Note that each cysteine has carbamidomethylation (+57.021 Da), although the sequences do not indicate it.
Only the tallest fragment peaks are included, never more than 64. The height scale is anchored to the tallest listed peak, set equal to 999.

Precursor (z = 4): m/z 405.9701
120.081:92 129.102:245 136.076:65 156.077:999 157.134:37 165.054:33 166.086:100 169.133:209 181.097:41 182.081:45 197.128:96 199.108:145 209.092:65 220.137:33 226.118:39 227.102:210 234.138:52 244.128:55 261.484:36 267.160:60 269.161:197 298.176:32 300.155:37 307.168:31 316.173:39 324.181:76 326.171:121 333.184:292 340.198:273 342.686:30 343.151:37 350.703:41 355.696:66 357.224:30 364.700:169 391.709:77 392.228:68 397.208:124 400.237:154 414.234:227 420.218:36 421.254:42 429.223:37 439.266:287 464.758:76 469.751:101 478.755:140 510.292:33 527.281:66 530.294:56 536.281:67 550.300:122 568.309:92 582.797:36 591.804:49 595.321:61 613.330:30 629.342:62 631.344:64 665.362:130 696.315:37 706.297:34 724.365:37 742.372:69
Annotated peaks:
m/z 156.077: y1
m/z 269.161: y2
m/z 340.198: y3
m/z 439.266: y4
m/z 220.137: y4^2
m/z 568.309: y5
m/z 665.362: y6
m/z 333.184: y6^2
m/z 244.128: b2
m/z 530.294: b5
m/z 631.344: b6
m/z 316.173: b6^2
m/z 364.700: b7^2
m/z 414.234: b8^2
m/z 478.755: b9^2
m/z 527.281: b10^2
m/z 591.804: b11^2
m/z 421.254: y4-18
m/z 550.300: y5-18
m/z 324.181: y6-18^2
m/z 226.118: b2-18
m/z 227.102: b2-17
m/z 613.330: b6-18
m/z 307.168: b6-18^2
m/z 355.696: b7-18^2
m/z 469.751: b9-18^2
m/z 582.797: b11-18^2
m/z 169.133: PV-28 internal
m/z 181.097: TP-18 internal
m/z 197.128: PV internal
m/z 199.108: TP internal
m/z 298.176: TPV internal
m/z 300.155: EVA internal
m/z 326.171: PVE internal
m/z 397.208: PEVA internal
m/z 510.292: PEVAI internal
Possible sequences:
#1 KDTGKTPVEPEVAIH - very strong
PTMs: none
Elemental formula: C71H117N19O24
Monoisotopic mass: 1619.8519 Da
Intensity explained: 73%
Backbone bonds with an ion: 11 of 14
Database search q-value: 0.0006
Source protein: Small ribosomal subunit protein uS10 (RPS20, P60866)
Protein positions: 4-18
Precursor neutral mass: 1619.851 Da

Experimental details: Sample: Homo sapiens. The study asks whether arginines in the RG-rich regions of the human RNA-binding protein PRRC2B are methylated. HA-tagged PRRC2B was immunoprecipitated from transfected HEK 293T cells, digested with chymotrypsin and analysed by LC-MS/MS to map methylated arginines. Sample conditions: strain: HEK 293T; extract: chymotrypsin digest. Proteolysis was carried out with chymotrypsin. Setup: Q Exactive, HCD.